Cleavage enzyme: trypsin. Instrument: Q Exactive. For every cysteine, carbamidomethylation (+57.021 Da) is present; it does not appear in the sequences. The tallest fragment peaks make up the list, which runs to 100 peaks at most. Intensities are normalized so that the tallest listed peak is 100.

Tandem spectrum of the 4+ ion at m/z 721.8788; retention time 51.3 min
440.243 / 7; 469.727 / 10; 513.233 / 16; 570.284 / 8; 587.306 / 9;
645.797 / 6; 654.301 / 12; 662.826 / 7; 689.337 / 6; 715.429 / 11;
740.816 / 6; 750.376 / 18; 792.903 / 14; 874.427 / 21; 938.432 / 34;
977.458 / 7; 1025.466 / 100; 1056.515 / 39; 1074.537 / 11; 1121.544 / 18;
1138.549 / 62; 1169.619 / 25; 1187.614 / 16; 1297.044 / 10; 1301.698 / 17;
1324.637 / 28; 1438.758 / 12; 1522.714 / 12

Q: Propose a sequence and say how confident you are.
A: VFSAHFGQLSIIFLWLSGMYFHGAR
Confidence: secure
Other contenders: none in contention

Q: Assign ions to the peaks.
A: {"440.243": "y(4)", "587.306": "y(5)", "750.376": "y(6)", "938.432": "y(8)", "469.727": "y(8)^2", "1025.466": "y(9)", "513.233": "y(9)^2", "1138.549": "y(10)", "1324.637": "y(11)", "662.826": "y(11)^2", "792.903": "y(13)^2", "689.337": "b(6)", "874.427": "b(8)", "1074.537": "b(10)", "1187.614": "b(11)", "570.284": "y(5)-NH3", "654.301": "y(11)-NH3^2", "1056.515": "b(10)-H2O", "1169.619": "b(11)-H2O"}

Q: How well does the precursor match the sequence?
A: Error +6.2 ppm vs. calculated m/z 721.8744.